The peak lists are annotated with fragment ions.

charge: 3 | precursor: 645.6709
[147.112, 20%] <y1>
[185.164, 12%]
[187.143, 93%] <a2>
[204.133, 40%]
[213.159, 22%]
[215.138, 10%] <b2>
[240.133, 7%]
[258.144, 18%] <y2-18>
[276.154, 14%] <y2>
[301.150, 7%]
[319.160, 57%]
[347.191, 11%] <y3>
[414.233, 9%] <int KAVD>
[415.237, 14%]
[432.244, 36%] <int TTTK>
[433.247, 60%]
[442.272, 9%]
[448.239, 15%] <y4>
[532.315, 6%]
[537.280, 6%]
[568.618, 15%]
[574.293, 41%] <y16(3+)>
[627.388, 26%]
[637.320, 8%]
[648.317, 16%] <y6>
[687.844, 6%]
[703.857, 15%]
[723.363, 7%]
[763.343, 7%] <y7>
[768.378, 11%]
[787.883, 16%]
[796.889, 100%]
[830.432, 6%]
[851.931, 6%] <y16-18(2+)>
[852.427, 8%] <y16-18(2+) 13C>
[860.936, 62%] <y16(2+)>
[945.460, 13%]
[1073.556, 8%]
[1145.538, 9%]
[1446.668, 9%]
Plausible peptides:
  TLK(+42.01)GETTTKAVDAETAEK, 0.70
  TLKGETTTK(+42.01)AVDAETAEK, 0.15
These differ only in where the modification sits.
Source protein: Immunoglobulin G-binding protein G (spg, P06654) | Position in protein: 307-324 | Observed mass: 1933.991 Da

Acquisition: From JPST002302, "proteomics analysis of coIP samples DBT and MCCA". The specimen is from Mus musculus. Conditions of this sample: treatment: anti-DBT antibody pull-down. Peptides were generated by digestion with trypsin. Instrument and fragmentation method: Q Exactive, HCD.